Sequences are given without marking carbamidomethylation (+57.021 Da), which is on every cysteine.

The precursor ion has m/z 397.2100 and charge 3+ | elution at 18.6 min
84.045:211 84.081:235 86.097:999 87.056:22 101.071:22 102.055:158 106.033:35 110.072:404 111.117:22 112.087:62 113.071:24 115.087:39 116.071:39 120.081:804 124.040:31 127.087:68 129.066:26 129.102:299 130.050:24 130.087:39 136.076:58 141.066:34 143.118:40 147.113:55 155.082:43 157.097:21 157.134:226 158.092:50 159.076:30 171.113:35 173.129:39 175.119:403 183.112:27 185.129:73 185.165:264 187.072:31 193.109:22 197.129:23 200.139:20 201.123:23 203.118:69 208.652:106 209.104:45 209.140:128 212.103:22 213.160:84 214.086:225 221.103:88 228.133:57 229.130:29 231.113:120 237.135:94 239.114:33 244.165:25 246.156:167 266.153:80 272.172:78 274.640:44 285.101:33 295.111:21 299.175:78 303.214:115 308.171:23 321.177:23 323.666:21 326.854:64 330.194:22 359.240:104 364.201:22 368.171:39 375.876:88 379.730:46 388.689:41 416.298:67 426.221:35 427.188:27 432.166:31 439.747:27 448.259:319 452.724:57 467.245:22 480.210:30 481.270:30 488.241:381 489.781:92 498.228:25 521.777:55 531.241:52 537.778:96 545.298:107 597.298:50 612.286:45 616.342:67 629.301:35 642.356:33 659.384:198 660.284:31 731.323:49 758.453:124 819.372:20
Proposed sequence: FM(ox)HVNELKR
ID confidence: 0.99
Modifications: oxidation on M2
Precursor error: +0.7 ppm
Matched intensity: 56%
Bond coverage: 7 of 8
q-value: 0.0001
Neutral mass: 1188.608 Da
Order taken from the database: N5-E6
Assignments: imm E-H2O (84.045), imm K-NH3 (84.081), imm L/I (86.097), imm N (87.056), imm E (102.055), imm H (110.072), imm R-NH3 (112.087), imm F (120.081), y1-NH3 (158.092), y1 (175.119), y3-NH3++ (200.139), y3++ (208.652), internal HV-CO (209.140), b2-CH4SO (231.113), internal HV (237.135), internal M(ox)H (285.101), b2 (295.111), y7+++ (299.175), y2 (303.214), y5++ (330.194), b3-CH4SO (368.171), precursor-CH4SO+++ (375.876), y6++ (379.730), y3 (416.298), b3 (432.166), y7-NH3++ (439.747), y7++ (448.259), y8-CH4SO++ (489.781), y8++ (521.777), b4 (531.241), y5-NH3 (642.356), y5 (659.384), y6 (758.453)

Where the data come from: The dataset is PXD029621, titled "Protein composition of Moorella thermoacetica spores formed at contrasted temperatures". The sample analysed here came from Moorella thermoacetica ATCC 39073. Conditions of this sample: strain: ATCC 39073; material: spores; treatment: sporulation at 55 °C; medium: meat liver agar; extract: total spore protein extract. Peptides were generated by digestion with trypsin. Spectra were recorded on Exactive Plus using HCD fragmentation.